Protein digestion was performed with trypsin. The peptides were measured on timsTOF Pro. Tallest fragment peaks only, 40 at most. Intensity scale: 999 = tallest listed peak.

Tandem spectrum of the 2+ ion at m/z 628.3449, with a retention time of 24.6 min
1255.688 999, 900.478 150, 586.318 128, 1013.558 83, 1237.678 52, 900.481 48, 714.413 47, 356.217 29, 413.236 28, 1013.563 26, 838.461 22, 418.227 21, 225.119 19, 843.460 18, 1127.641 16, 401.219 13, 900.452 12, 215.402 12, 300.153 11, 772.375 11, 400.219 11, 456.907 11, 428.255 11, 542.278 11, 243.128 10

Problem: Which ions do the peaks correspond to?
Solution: 225.119 (b2-H2O), 300.153 (int(IGE)), 356.217 (b3), 400.219 (y4-H2O), 413.236 (b4), 418.227 (y4), 542.278 (b5), 586.318 (y6), 714.413 (y7), 838.461 (b8), 843.460 (y8), 900.478 (y9), 1013.563 (y10), 1255.688 (p)

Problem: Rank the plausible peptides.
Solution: [+42.0106]-SLIGEKPAPSSK - 99%

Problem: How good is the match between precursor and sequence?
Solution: The calculated m/z equals 628.3483; accordingly, the error equals -5.3 ppm.